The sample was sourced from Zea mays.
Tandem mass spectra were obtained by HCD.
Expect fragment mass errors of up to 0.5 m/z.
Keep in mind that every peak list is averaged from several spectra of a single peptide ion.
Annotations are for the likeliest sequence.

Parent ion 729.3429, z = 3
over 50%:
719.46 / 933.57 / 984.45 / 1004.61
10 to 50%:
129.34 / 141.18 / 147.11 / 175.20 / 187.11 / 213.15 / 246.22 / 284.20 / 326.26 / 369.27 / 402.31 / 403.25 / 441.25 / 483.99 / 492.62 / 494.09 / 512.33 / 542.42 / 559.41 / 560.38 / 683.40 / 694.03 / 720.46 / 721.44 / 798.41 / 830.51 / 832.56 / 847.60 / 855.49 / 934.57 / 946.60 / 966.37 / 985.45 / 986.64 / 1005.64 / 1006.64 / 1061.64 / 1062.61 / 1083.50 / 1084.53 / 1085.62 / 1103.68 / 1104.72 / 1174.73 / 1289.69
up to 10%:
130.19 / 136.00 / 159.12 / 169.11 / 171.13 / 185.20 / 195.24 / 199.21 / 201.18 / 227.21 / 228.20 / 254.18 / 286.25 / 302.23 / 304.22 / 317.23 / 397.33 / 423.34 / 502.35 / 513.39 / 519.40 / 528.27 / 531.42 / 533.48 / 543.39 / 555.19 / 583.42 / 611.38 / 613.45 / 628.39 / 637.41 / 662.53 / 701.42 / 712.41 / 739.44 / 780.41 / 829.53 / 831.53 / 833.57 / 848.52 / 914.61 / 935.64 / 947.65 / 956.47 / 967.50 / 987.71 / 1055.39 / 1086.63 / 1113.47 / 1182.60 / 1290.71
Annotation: 175.20 is y1, 304.22 is y2, 403.25 is y3, 502.35 is y4, 559.41 is y5, 719.46 is y6, 832.56 is y7, 933.57 is y8, 1004.61 is y9, 1103.68 is y10, 195.24 is b2, 555.19 is b6, 683.40 is b7, 798.41 is b8, 855.49 is b9, 984.45 is b10, 1083.50 is b11, 1182.60 is b12, 286.25 is y2-H2O, 701.42 is y6-H2O, 780.41 is b8-H2O, 483.99 is b10-H2O++, 533.48 is b11-H2O++, 542.42 is b11++ or y5-NH3, 560.38 is y5 13C, 720.46 is y6 13C, 833.57 is y7 13C, 934.57 is y8 13C, 985.45 is b10 13C, 1005.64 is y9 13C, 1084.53 is b11 13C, 1104.72 is y10 13C
Sequence: GHGTSDQDGEVVATLC[+57.0215]GVVER - 99%
PTMs: carbamidomethylation on C16
Cleavages seen: 16 of 20